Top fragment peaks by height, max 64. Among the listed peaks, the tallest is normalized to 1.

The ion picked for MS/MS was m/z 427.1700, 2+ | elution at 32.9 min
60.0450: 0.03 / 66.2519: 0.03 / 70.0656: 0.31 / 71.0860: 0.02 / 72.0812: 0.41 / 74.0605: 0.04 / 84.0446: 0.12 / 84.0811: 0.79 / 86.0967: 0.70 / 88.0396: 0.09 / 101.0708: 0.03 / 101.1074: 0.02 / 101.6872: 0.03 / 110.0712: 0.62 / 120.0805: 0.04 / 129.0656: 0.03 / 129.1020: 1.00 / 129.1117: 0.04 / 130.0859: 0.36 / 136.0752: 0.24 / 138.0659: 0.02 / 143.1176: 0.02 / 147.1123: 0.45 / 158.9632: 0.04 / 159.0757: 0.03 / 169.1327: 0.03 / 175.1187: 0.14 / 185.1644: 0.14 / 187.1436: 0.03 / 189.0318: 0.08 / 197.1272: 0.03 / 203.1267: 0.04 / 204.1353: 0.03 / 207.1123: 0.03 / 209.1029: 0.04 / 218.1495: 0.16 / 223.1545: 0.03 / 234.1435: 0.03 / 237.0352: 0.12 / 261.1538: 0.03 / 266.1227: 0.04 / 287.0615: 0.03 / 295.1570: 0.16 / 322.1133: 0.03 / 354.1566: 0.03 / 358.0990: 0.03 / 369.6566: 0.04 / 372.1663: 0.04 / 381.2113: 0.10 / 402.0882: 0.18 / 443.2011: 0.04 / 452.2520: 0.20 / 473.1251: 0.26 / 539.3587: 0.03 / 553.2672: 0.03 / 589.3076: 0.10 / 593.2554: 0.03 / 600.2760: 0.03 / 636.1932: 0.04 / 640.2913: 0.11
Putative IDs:
1. DC(mmts)HAYAK | 99%
Modifications: methylthio (MMTS) blocking on C2; Calculated monoisotopic mass: 852.3258 Da; Precursor error: -0.5 ppm; Explained intensity: 63%; Bonds covered: 6 of 6; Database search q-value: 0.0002; Protein match: Presequence translocated-associated motor subunit PAM17, mitochondrial (PAM17, P36147); Location: 185-191; Observed mass: 852.325 Da; Residues the ladder does not order: none
Labelled peaks: 84.0811 = imm K-NH3, 88.0396 = a_1, 101.1074 = imm K, 110.0712 = imm H, 129.1020 = y_1-H2O, 130.0859 = y_1-NH3, 136.0752 = imm Y, 147.1123 = y_1, 218.1495 = y_2, 237.0352 = a_2, 295.1570 = y_5^2, 358.0990 = int(C(mmts)HA), 369.6566 = y_6^2, 372.1663 = int(HAY), 381.2113 = y_3, 402.0882 = b_3, 443.2011 = int(HAYA), 452.2520 = y_4, 473.1251 = b_4, 589.3076 = y_5, 636.1932 = b_5

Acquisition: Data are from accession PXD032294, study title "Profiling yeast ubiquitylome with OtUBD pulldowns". The biological material was derived from Saccharomyces cerevisiae. Proteins were proteolysed with trypsin. Data were collected on Q Exactive.